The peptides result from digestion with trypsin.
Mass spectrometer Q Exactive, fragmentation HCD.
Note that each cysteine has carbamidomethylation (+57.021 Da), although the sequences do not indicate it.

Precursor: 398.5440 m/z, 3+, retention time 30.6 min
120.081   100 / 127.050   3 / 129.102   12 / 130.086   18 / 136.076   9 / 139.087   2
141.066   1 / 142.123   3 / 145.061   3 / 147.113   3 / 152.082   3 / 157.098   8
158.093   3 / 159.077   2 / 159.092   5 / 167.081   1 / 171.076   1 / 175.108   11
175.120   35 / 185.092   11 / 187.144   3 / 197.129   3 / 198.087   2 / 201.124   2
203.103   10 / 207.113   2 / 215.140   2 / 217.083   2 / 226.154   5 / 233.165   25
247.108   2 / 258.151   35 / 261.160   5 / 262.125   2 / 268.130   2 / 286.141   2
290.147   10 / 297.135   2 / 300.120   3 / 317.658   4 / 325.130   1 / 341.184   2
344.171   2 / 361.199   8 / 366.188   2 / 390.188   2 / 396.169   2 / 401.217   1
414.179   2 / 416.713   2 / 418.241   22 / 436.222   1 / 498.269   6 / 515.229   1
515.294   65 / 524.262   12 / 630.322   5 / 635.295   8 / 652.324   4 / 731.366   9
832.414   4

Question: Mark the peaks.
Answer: immonium F 120.081, y4 515.294, y4++ 258.151, y1 175.120, a2 233.165, y3 418.241, int TT-CO 175.108, int TT-H2O 185.092, y2 290.147, int TT 203.103, y6 731.366, y4-NH3 498.269, y5 630.322, int PK 226.154, b2 261.160, y7 832.414, int LT-CO 187.144, y1-NH3 158.093, int LT-H2O 197.129, y6++ 366.188, int DPK 341.184, int LT 215.140, y7++ 416.713, int TD 217.083, y3-NH3 401.217

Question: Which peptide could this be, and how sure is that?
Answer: FLTTTDPKDR
Posterior probability: 0.99

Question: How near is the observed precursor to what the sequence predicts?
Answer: Compared with the calculated m/z (398.5435), the error amounts to +1.1 ppm.

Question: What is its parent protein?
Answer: Uncharacterized protein (TDE_2751, Q73J25), residues 68 to 77.